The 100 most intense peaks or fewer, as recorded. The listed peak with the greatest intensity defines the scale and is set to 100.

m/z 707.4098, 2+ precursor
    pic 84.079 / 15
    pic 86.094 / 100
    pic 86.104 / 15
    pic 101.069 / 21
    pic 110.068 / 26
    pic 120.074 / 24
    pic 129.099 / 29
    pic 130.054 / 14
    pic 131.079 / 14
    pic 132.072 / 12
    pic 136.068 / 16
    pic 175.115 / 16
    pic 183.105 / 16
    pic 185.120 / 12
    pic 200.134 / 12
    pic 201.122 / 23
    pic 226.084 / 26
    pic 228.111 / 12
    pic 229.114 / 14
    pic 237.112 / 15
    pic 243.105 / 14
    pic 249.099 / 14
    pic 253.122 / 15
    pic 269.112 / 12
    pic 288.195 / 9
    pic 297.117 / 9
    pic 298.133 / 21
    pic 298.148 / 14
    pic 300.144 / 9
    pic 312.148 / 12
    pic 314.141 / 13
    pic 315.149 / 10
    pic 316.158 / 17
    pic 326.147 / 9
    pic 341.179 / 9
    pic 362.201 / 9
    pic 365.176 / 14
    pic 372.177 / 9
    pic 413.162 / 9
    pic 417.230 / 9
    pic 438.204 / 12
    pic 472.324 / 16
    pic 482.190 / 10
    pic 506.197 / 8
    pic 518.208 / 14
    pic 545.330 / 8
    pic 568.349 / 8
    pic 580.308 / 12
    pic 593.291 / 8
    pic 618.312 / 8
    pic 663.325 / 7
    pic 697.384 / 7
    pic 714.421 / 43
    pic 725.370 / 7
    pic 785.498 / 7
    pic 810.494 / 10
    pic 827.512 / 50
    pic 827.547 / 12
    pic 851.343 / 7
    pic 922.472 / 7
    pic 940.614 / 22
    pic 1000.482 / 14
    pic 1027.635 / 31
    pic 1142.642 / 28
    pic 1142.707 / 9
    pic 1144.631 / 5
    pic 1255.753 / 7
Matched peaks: y1 +R = 175.115 | y2 +L = 288.195 | y4 +AL = 472.324 | y6 +NQ = 714.421 | y7 +I = 827.512 | y8 +L = 940.614 | y9 +S = 1027.635 | y10 +D = 1142.642 | y11 +L = 1255.753 | y6-NH3 = 697.384 | y7-NH3 = 810.494 | a2 = 131.079 | int. NQA = 314.141 | Imm-L/I = 86.094 | Imm-Q = 101.069
Suggested sequence: SALDSLINQALLR
Confidence: 99%
Monoisotopic mass: 1412.7987 Da
Share of listed intensity explained: 37%
Cleavages seen: 9 of 12
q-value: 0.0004

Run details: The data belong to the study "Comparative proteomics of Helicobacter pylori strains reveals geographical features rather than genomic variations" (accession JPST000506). Sample conditions: organism: Helicobacter pylori. The proteins had been digested by trypsin.